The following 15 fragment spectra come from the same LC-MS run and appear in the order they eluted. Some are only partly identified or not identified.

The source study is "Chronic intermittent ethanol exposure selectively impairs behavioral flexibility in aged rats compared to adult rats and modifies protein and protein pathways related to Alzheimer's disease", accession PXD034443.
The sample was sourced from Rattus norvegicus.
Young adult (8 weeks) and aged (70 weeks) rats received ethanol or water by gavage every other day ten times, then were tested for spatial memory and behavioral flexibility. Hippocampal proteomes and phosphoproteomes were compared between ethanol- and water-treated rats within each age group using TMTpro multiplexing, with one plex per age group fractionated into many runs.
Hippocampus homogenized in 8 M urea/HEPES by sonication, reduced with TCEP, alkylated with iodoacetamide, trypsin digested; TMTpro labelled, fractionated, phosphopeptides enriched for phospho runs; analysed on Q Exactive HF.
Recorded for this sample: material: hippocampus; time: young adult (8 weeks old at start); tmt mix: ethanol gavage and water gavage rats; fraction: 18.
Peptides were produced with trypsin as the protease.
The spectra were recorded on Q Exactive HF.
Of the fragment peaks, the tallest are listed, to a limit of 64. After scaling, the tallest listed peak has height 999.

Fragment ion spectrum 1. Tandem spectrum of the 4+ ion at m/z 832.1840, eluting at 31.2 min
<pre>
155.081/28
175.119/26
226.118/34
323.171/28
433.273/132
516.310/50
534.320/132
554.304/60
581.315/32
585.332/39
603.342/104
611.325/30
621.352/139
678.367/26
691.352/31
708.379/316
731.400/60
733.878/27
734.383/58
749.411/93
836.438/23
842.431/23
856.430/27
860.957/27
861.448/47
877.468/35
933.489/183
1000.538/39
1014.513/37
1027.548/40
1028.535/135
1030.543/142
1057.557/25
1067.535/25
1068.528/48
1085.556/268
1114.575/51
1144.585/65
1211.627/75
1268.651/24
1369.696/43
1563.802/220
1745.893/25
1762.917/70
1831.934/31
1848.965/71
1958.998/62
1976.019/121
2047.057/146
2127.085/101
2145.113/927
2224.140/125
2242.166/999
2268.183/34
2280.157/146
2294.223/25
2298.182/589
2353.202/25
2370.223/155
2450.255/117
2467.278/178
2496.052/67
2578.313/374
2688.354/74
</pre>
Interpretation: (tmtpro)-QTSQQ(-nh3)PAGPPAQQRPPPQGGPPQPGPGPQR [0.65]
Neutral mass: 3324.707 Da
Fragment assignments: 155.08 [GP internal], 175.12 [y1+], 226.12 [PQ internal], 323.17 [PPQ internal], 433.27 [b1+], 516.31 [b2-H2O+], 534.32 [b2+], 554.30 [y5+], 581.32 [PAQQR internal], 603.34 [b3-H2O+], 611.33 [y6+], 621.35 [b3+], 678.37 [PPAQQR internal], 691.35 [y7-NH3+], 708.38 [y7+], 731.40 [b4-H2O+], 733.88 [y15++], 749.41 [b4+], 836.44 [y8+], 842.43 [b5-H2O+], 933.49 [y9+], 1000.54 [a7+], 1027.55 [b17++], 1028.54 [b7+], 1030.54 [y10+], 1057.56 [a8+], 1067.54 [b8-H2O+], 1068.53 [b8-NH3+], 1085.56 [b8+], 1144.59 [y12+], 1369.70 [y14+], 1563.80 [y16+], 1745.89 [b14-NH3+], 1762.92 [b14+], 1959.00 [y19-NH3+], 1976.02 [y19+], 2047.06 [y20+], 2127.09 [y21-NH3+], 2224.14 [y22-NH3+], 2298.18 [y23+], 2688.35 [y27-NH3+]

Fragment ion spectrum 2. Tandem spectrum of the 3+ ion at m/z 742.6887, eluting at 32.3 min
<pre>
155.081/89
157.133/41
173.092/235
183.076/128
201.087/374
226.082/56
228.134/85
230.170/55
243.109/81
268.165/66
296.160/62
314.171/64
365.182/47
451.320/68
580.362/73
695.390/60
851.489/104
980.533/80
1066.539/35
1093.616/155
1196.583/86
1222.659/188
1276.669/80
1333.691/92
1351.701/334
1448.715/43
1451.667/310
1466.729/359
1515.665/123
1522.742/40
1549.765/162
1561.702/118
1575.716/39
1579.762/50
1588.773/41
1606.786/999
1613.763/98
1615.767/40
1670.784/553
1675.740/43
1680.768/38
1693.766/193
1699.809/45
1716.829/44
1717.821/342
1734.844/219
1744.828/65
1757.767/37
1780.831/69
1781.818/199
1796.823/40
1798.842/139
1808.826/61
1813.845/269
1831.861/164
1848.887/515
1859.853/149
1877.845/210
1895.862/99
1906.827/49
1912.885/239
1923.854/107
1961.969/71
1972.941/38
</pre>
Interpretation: EAINQGM(ox)DEELERDEK(tmtpro) [0.99]
Neutral mass: 2225.044 Da | Stretches of unproven order: E1-A2
Fragment assignments: 173.09 [a2+], 183.08 [b2-H2O+], 201.09 [b2+], 228.13 [IN internal], 243.11 [NQ internal], 296.16 [b3-H2O+], 314.17 [b3+], 451.32 [y1+], 580.36 [y2+], 695.39 [y3+], 851.49 [y4+], 980.53 [y5+], 1093.62 [y6+], 1222.66 [y7+], 1333.69 [y8-H2O+], 1351.70 [y8+], 1448.72 [y9-H2O+], 1466.73 [y9+], 1549.77 [y10-CH4SO+], 1606.79 [y11-CH4SO+], 1613.76 [y10+], 1670.78 [y11+], 1734.84 [y12-CH4SO+], 1780.83 [y12-H2O+], 1781.82 [y12-NH3+], 1798.84 [y12+], 1848.89 [y13-CH4SO+], 1895.86 [y13-NH3+], 1912.89 [y13+], 1961.97 [y14-CH4SO+]

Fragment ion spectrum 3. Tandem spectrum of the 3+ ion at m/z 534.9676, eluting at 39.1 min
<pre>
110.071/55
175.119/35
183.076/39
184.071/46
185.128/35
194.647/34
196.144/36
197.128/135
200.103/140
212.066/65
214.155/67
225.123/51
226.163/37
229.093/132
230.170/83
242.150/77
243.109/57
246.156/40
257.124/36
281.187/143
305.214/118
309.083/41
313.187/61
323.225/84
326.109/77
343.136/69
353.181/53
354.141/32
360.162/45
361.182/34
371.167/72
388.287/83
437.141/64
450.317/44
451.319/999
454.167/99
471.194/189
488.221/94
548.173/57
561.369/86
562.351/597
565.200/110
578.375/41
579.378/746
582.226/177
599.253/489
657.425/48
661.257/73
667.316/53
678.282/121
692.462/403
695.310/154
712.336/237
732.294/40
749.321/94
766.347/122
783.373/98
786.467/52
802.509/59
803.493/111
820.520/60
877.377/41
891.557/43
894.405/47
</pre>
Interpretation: NNNQQLAQLQK(tmtpro) [0.99]
Neutral mass: 1601.881 Da | Stretches of unproven order: none
Fragment assignments: 185.13 [LA internal], 200.10 [AQ internal], 212.07 [b2-NH3+], 214.16 [QL-CO internal], 226.16 [y1++], 229.09 [b2+], 242.15 [QL internal], 243.11 [NQ internal], 257.12 [QQ internal], 305.21 [tag ion], 313.19 [QLA internal], 326.11 [b3-NH3+], 343.14 [b3+], 371.17 [NQQ internal], 451.32 [y1+], 454.17 [b4-NH3+], 471.19 [b4+], 561.37 [y2-H2O+], 562.35 [y2-NH3+], 579.38 [y2+], 582.23 [b5-NH3+], 599.25 [b5+], 692.46 [y3+], 695.31 [b6-NH3+], 712.34 [b6+], 766.35 [b7-NH3+], 783.37 [b7+], 802.51 [y4-H2O+], 803.49 [y4-NH3+], 820.52 [y4+], 891.56 [y5+], 894.41 [b8-NH3+]

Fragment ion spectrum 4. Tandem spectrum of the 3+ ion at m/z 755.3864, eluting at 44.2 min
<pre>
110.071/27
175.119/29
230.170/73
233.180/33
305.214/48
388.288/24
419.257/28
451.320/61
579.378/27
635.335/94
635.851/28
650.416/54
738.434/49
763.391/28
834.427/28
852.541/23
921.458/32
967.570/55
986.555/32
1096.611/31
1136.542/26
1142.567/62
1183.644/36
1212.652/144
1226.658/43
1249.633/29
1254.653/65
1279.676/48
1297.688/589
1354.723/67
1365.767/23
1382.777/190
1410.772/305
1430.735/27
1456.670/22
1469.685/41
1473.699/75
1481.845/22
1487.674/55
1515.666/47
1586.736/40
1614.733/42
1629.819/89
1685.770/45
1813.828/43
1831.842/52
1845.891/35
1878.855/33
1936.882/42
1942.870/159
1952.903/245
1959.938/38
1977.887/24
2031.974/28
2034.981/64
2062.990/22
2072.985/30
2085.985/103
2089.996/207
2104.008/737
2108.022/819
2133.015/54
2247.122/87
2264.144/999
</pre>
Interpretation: (tmtpro)-NTDQASMPENTVAQK(tmtpro) + a sodium ion in place of a proton (+21.982 Da) (site open) [0.40]
Neutral mass: 2263.137 Da
Fragment assignments: 305.21 [tag ion], 419.26 [b1+], 451.32 [y1+], 579.38 [y2+], 635.34 [b3+], 650.42 [y3+], 763.39 [b4+], 834.43 [b5+], 921.46 [b6+], 1212.65 [y8+], 1430.74 [y10+], 1487.67 [a11+], 1515.67 [b11+], 1586.74 [a12+], 1614.73 [b12+], 1629.82 [y12+], 1685.77 [b13+], 1813.83 [b14+], 1845.89 [y14+], 2264.14 [precursor+]

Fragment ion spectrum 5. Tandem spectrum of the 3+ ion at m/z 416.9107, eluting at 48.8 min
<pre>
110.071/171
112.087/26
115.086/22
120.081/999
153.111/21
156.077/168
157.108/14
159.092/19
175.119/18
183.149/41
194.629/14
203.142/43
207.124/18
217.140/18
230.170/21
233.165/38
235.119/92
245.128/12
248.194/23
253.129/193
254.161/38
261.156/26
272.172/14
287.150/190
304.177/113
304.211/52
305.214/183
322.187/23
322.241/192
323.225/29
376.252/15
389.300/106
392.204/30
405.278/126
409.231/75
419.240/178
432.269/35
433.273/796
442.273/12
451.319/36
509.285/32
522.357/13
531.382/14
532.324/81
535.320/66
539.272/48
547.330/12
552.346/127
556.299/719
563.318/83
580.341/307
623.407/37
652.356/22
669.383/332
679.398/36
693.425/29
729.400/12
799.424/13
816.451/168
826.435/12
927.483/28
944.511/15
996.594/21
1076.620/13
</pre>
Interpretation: (tmtpro)-QFLFRPH [0.99]
Neutral mass: 1247.710 Da | Cleavage: one end was not made by the enzyme | Stretches of unproven order: none
Fragment assignments: 110.07 [imm(H)], 112.09 [imm(R-NH3)], 120.08 [imm(F)], 156.08 [y1+], 235.12 [y2-H2O+], 253.13 [y2+], 254.16 [RP internal], 304.18 [FR internal], 305.21 [tag ion], 392.20 [y3-NH3+], 405.28 [a1+], 409.23 [y3+], 433.27 [b1+], 539.27 [y4-NH3+], 547.33 [b6++], 552.35 [a2+], 556.30 [y4+], 563.32 [b2-NH3+], 580.34 [b2+], 652.36 [y5-NH3+], 669.38 [y5+], 693.43 [b3+], 799.42 [y6-NH3+], 816.45 [y6+], 996.59 [b5+], 1076.62 [b6-NH3+]

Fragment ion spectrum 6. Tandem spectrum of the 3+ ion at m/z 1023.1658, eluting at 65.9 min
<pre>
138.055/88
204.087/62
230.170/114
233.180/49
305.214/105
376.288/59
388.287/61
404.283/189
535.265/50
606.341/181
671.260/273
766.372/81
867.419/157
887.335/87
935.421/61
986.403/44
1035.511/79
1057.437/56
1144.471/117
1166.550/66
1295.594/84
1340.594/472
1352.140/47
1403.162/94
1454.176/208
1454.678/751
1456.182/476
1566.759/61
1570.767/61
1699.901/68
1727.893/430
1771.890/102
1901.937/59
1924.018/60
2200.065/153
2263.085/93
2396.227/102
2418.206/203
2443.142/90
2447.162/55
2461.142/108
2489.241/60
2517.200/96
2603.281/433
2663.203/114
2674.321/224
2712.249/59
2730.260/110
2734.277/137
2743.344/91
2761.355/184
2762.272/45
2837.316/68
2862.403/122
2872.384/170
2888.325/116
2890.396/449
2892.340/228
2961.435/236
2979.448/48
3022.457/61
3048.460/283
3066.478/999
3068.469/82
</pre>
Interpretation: (tmtpro)-VSDC(cam)TPAMEK(tmtpro)PVSAVTDANASEAS + a sodium ion in place of a proton (+21.982 Da) (site open) [0.90]
Neutral mass: 3066.476 Da
Fragment assignments: 305.21 [tag ion], 376.29 [a1+], 404.28 [b1+], 606.34 [b3+], 671.26 [y7+], 766.37 [b4+], 867.42 [b5+], 887.34 [y9+], 986.40 [y10+], 1035.51 [b7+], 1057.44 [y11+], 1144.47 [y12+], 1166.55 [b8+], 1295.59 [b9+], 1340.59 [y14+], 1699.90 [a10+], 1727.89 [b10+], 1901.94 [y16+], 1924.02 [b12+]

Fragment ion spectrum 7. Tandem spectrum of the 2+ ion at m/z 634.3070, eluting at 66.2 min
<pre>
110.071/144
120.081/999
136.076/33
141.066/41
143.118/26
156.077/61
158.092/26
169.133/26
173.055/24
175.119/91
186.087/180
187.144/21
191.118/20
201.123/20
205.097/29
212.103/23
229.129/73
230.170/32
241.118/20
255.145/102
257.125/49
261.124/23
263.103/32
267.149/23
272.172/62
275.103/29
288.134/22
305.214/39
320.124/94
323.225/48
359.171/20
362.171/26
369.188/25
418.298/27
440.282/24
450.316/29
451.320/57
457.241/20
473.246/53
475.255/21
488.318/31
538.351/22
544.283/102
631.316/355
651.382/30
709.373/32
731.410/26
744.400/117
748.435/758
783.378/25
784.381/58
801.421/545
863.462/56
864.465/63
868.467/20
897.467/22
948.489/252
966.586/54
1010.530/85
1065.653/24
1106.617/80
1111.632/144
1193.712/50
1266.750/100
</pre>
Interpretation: DGFFGLSASNPR [0.99]
Neutral mass: 1266.599 Da | Stretches of unproven order: D1-G2, S9-N10
Fragment assignments: 120.08 [imm(F)], 158.09 [y1-NH3+], 173.06 [b2+], 175.12 [y1+], 201.12 [LS internal], 205.10 [GF internal], 212.10 [NP internal], 255.15 [y2-NH3+], 272.17 [y2+], 320.12 [b3+], 369.19 [y3-NH3+], 473.25 [y4+], 544.28 [y5+], 631.32 [y6+], 744.40 [y7+], 801.42 [y8+], 948.49 [y9+]

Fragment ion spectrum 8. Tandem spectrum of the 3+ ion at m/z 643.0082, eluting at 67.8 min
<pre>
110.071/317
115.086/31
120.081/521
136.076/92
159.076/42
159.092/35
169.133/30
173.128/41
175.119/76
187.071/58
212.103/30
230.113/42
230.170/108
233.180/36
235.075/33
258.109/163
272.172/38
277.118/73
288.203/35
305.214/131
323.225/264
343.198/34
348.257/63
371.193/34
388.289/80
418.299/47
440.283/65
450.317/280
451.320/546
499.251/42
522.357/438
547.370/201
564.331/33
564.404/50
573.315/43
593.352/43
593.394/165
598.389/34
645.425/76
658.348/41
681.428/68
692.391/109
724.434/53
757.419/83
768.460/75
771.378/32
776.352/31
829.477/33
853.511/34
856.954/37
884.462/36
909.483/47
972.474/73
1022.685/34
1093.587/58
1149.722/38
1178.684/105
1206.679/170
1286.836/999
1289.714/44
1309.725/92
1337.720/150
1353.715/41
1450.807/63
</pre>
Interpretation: ADALQAGASVFESSAAK(tmtpro) [0.99]
Neutral mass: 1926.003 Da | Stretches of unproven order: A1-D2, A6-S14
Fragment assignments: 120.08 [imm(F)], 159.08 [a2+], 187.07 [b2+], 230.11 [a3+], 258.11 [b3+], 305.21 [tag ion], 343.20 [a4+], 371.19 [b4+], 451.32 [y1+], 499.25 [b5+], 522.36 [y2+], 593.39 [y3+]

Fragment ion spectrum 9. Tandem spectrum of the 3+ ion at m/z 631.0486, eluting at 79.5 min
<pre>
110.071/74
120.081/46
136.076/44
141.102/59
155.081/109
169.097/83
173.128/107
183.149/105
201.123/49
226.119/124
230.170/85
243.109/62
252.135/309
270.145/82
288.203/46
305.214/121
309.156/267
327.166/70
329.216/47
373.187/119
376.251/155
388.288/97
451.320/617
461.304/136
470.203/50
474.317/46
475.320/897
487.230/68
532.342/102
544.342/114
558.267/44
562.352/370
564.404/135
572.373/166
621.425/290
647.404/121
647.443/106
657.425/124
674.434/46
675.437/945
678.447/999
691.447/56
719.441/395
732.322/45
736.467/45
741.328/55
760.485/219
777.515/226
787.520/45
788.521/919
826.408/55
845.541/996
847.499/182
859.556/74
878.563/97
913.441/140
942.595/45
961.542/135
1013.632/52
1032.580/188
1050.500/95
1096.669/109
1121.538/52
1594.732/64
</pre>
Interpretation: (tmtpro)-AVPFQNAVLN(-nh3)VK(tmtpro) [0.70]
Neutral mass: 1890.124 Da
Fragment assignments: 120.08 [imm(F)], 305.21 [tag ion], 373.19 [PFQ internal], 376.25 [b1+], 451.32 [y1+], 475.32 [b2+], 487.23 [PFQN internal], 558.27 [PFQNA internal], 572.37 [b3+], 647.40 [y3+], 691.45 [a4+], 719.44 [b4+], 760.49 [y4+], 847.50 [b5+], 859.56 [y5+], 961.54 [b6+], 1032.58 [b7+]

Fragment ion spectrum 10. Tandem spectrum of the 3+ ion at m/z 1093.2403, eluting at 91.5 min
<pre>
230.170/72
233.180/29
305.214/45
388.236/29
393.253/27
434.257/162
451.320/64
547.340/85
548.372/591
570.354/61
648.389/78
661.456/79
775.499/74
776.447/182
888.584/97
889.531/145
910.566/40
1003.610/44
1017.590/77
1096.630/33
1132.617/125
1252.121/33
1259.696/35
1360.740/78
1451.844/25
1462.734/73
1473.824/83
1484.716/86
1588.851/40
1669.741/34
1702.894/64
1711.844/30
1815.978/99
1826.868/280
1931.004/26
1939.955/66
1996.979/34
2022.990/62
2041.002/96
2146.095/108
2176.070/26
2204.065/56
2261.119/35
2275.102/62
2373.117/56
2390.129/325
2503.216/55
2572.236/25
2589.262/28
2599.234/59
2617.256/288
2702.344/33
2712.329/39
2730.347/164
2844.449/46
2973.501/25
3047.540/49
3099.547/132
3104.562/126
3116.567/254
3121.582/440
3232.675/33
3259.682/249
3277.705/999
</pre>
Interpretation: (tmtpro)-EITQIQDTNDINDITYADLNLPK(tmtpro) plus a sodium ion in place of a proton (+21.982 Da), site not determined [0.90]
Neutral mass: 3276.699 Da
Fragment assignments: 305.21 [tag ion], 434.26 [b1+], 451.32 [y1+], 547.34 [b2+], 548.37 [y2+], 648.39 [b3+], 661.46 [y3+], 775.50 [y4+], 776.45 [b4+], 888.58 [y5+], 889.53 [b5+], 1003.61 [y6+], 1017.59 [b6+], 1132.62 [b7+], 1451.84 [y10+], 1462.73 [b10+], 1588.85 [y11+], 1702.89 [y12+], 1815.98 [y13+], 1826.87 [b13+], 1931.00 [y14+], 1939.96 [b14+], 2022.99 [b15-H2O+], 2041.00 [b15+], 2146.10 [y16+], 2176.07 [a16+], 2204.07 [b16+], 2261.12 [y17+], 2275.10 [b17+], 2373.12 [b18-NH3+], 2390.13 [b18+], 2503.22 [b19+], 2589.26 [a20+], 2599.23 [b20-H2O+], 2617.26 [b20+], 2702.34 [a21+], 2712.33 [b21-H2O+], 2730.35 [b21+], 2844.45 [y22+], 3277.71 [precursor+]

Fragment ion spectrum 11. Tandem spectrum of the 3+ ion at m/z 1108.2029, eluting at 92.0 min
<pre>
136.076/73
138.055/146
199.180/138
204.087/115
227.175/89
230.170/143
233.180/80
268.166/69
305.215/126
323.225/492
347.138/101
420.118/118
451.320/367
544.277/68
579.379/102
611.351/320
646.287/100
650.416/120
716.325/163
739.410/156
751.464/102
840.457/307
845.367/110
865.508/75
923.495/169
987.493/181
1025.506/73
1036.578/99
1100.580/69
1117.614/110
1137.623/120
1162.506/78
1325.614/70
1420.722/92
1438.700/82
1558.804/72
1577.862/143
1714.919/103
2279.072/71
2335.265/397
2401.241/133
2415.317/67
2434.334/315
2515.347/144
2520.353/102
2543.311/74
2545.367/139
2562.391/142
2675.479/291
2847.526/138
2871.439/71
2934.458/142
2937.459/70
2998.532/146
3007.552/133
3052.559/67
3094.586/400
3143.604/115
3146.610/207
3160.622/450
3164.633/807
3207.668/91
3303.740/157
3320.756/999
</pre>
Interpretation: MNTLLANGEVPGLFEGDEYATLM(ox)TQC(cam)K(tmtpro) [0.90]
Neutral mass: 3321.587 Da | Stretches of unproven order: M1-T3, L4-T21
Fragment assignments: 136.08 [imm(Y)], 305.22 [tag ion], 347.14 [b3+], 451.32 [y1+], 611.35 [y2+], 739.41 [y3+], 840.46 [y4+], 923.50 [y5-CH4SO+], 987.49 [y5+], 1025.51 [b10-H2O+], 1036.58 [y6-CH4SO+], 1100.58 [y6+], 1137.62 [y7-CH4SO+]

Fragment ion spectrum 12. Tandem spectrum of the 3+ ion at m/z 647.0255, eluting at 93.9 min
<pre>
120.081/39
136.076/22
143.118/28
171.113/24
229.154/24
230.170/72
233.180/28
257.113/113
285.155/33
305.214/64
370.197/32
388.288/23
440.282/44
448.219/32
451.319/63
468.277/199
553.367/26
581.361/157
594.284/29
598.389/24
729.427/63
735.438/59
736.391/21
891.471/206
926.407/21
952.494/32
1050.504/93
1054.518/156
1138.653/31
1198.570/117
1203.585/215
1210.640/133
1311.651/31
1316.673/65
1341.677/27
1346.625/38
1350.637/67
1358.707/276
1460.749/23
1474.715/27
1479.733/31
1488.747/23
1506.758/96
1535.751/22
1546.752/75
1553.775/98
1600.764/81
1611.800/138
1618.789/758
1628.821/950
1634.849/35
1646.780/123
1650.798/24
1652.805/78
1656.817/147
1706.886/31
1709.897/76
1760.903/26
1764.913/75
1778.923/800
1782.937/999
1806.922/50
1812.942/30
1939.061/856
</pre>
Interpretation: (tmtpro)-YLPGPLQDMFK(tmtpro), carrying a sodium ion in place of a proton (+21.982 Da) at an undetermined site [0.40]
Neutral mass: 1938.055 Da
Fragment assignments: 120.08 [imm(F)], 136.08 [imm(Y)], 305.21 [tag ion], 440.28 [a1+], 451.32 [y1+], 468.28 [b1+], 553.37 [a2+], 581.36 [b2+], 598.39 [y2+], 729.43 [y3+], 735.44 [b4+], 1210.64 [b8+], 1341.68 [b9+], 1358.71 [y9+], 1460.75 [a10+], 1488.75 [b10+], 1939.06 [precursor+]

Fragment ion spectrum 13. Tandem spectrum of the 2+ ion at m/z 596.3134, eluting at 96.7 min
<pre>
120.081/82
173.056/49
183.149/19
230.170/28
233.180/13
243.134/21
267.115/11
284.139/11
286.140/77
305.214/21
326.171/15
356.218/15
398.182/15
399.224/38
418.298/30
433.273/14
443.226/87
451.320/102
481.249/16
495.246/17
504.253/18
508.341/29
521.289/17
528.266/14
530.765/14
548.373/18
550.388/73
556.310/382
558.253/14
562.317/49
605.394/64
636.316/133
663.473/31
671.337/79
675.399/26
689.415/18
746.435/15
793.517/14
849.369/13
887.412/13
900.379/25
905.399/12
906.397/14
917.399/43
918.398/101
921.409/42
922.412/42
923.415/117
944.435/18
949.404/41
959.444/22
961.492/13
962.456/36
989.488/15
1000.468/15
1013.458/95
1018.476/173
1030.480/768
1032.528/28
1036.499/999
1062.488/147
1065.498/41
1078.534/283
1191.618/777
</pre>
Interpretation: unidentified
Neutral mass: 1190.612 Da

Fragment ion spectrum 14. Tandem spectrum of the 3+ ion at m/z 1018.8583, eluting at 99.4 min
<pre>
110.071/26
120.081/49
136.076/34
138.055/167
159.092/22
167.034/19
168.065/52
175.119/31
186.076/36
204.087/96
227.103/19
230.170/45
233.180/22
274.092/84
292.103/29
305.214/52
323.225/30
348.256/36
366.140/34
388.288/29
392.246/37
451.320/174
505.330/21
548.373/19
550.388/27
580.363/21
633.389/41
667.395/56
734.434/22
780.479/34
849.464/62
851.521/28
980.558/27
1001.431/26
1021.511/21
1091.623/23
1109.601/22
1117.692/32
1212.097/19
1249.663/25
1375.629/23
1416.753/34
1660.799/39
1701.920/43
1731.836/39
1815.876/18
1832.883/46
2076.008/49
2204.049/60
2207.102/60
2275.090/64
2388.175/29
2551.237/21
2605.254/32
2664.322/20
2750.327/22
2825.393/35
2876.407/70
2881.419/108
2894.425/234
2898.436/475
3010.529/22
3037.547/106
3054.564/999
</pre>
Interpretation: (tmtpro)-SLQTDSSNTDTALATLEEALSEK(tmtpro) with a sodium ion in place of a proton (+21.982 Da); the site is not settled [0.90]
Neutral mass: 3053.553 Da
Fragment assignments: 305.21 [tag ion], 392.25 [b1+], 451.32 [y1+], 505.33 [b2+], 580.36 [y2+], 633.39 [b3+], 667.40 [y3+], 734.43 [b4+], 780.48 [y4+], 849.46 [b5+], 851.52 [y5+], 980.56 [y6+], 1109.60 [y7+], 1375.63 [b10+], 1660.80 [b13+], 1731.84 [b14+], 1832.88 [b15+], 2204.05 [b18+], 2275.09 [b19+], 2388.18 [b20+], 3054.56 [precursor+]

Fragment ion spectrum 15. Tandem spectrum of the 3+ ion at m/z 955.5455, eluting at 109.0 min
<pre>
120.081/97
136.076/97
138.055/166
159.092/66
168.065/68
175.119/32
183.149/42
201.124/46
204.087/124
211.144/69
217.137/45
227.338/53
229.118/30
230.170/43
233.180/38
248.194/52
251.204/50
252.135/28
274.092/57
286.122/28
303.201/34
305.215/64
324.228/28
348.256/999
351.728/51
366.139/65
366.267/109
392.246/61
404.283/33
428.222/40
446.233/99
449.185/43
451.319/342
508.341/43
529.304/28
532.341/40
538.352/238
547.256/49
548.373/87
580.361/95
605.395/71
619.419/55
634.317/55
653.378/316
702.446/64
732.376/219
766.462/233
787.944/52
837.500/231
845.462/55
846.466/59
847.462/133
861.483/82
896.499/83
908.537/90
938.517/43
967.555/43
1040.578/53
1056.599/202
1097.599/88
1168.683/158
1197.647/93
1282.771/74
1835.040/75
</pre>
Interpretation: MLQM(ox)LVLPLIISSLVTGMAALDSK(tmtpro) [0.70]; else M(ox)LQMLVLPLIISSLVTGMAALDSK(tmtpro) [0.20]
The doubt is over which residue is modified.
Neutral mass: 2863.615 Da
Fragment assignments under the best match: 217.14 [a2+], 305.22 [tag ion], 324.23 [LPL internal], 451.32 [y1+], 538.35 [y2+], 653.38 [y3+], 732.38 [b6+], 766.46 [y4+], 837.50 [y5+], 845.46 [b7+], 846.47 [b7+ isotope], 908.54 [y6+], 1168.68 [b10+], 1197.65 [y9+]